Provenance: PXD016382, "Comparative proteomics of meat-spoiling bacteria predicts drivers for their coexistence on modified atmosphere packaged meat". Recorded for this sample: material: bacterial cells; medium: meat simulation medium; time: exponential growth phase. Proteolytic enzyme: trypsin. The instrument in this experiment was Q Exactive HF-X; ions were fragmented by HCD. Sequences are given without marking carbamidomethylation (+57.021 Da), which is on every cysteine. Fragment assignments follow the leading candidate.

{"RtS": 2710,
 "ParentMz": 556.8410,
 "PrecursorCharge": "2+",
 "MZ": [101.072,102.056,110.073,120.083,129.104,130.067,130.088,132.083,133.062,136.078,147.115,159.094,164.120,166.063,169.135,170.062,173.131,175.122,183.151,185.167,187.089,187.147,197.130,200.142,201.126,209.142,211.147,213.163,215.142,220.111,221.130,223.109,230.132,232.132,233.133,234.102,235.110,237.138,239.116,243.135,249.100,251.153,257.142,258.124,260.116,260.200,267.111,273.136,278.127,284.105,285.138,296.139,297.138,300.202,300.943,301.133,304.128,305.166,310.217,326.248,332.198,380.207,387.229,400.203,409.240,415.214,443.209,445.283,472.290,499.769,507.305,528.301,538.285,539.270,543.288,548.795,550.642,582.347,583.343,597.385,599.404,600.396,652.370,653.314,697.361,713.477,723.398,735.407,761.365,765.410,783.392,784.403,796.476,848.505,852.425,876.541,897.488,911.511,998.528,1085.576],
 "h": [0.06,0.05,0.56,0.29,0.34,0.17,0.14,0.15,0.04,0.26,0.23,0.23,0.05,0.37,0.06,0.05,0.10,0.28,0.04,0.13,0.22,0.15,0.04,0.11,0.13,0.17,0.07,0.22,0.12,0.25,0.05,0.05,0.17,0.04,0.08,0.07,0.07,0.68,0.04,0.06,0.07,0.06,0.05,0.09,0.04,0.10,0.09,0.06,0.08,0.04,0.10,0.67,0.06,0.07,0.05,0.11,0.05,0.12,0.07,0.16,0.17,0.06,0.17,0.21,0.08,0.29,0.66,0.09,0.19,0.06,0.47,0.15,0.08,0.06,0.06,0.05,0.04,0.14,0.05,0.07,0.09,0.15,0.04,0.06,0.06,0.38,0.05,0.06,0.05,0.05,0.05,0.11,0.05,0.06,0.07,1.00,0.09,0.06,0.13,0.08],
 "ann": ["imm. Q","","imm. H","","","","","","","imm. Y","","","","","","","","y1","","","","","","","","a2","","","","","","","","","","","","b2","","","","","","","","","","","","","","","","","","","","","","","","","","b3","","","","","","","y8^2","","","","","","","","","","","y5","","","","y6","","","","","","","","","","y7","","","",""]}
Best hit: VHYLQLAIR
Certainty: high
Mods: none
Molecular formula: C52H85N15O12
Precursor error: +15.5 ppm
Bond coverage: 5 of 8
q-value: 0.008
Organism: Carnobacterium maltaromaticum
Observed mass: 1111.667 Da
Residues whose order the peaks leave open: Q5-I8